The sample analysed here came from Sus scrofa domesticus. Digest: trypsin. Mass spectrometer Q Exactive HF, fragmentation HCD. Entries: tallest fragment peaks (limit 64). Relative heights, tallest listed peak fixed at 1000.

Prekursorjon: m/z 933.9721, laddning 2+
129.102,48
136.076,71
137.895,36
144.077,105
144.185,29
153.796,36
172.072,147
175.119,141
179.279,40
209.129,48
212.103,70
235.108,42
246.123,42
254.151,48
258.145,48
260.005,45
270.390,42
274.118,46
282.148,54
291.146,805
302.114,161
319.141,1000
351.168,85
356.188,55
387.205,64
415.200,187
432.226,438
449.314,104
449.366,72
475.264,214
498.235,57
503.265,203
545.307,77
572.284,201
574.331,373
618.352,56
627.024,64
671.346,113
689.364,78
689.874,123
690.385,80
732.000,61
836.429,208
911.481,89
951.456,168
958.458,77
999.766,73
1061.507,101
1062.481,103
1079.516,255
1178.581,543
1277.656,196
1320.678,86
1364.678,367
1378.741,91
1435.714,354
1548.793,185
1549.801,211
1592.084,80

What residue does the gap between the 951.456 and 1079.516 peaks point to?
A residue mass of 128.059, that of glutamine (Q), matches the observed gap of 128.060.

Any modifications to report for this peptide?
Yes, the peptide bears carbamidomethylation on the N-terminus.

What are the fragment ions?
175.12 is y1, 475.26 is y4, 574.33 is y5, 836.43 is y7, 951.46 is y8, 1079.52 is y9, 1277.66 is y11, 1364.68 is y12, 1435.71 is y13, 1548.79 is y14, 172.07 is b1, 319.14 is b2, 432.23 is b3, 503.27 is b4, 689.36 is b6, 1178.58 is b10, 1061.51 is y9-H2O, 1062.48 is y9-NH3, 302.11 is b2-NH3, 415.20 is b3-NH3, 572.28 is b5-H2O, 671.35 is b6-H2O, 144.08 is a1, 291.15 is a2, 258.15 is int(ASV), 1549.80 is y14 iso1

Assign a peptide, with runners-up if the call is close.
- (cam)-NFLASVVQDFDVSVNR: fairly confident

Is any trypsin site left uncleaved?
The peptide contains none.